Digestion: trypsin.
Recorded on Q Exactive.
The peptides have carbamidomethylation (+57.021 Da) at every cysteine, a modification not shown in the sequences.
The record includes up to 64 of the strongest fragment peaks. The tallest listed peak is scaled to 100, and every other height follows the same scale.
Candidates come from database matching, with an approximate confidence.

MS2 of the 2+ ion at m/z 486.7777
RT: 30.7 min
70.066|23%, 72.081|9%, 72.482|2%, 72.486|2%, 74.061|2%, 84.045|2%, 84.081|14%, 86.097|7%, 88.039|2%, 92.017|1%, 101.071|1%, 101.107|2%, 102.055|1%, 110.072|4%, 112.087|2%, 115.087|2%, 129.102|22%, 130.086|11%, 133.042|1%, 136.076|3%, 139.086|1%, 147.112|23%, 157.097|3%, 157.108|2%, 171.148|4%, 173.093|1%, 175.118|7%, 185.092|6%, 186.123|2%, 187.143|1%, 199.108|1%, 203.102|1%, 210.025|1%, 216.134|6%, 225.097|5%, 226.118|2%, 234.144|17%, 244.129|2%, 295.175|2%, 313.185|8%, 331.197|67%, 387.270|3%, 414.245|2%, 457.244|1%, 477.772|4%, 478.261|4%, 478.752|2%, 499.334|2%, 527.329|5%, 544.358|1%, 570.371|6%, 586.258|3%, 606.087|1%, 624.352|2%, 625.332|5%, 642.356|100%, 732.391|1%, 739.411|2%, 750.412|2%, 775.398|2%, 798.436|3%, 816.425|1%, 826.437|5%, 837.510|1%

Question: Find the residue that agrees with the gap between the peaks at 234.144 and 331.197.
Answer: The gap amounts to 97.053; the matching residue is proline (P) at residue mass 97.053.

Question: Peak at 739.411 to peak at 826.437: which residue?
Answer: Gap: 87.026 | Match: serine (S) | Residue mass: 87.032

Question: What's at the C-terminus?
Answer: K, that is, lysine.

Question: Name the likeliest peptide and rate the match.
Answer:
  RVTGLDPSK, 99%

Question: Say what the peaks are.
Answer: 147.112 [y1 +K], 234.144 [y2 +S], 331.197 [y3 +P], 414.245 [b4], 527.329 [b5 +L], 642.356 [b6 +D], 739.411 [b7 +P], 826.437 [b8 +S], 129.102 [y1-H2O], 130.086 [y1-NH3], 216.134 [y2-H2O], 313.185 [y3-H2O], 798.436 [y8-H2O], 625.332 [b6-NH3], 499.334 [a5], 477.772 [parent-H2O++], 478.261 [parent-NH3++], 157.097 [int(PS-CO)], 185.092 [int(PS)], 70.066 [imm P], 72.081 [imm V], 74.061 [imm T], 84.081 [imm K-NH3], 86.097 [imm L/I], 88.039 [imm D], 101.107 [imm K], 112.087 [imm R-NH3]

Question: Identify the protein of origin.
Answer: Vitellogenin-1 (Yp1, P02843), residues 278 to 286.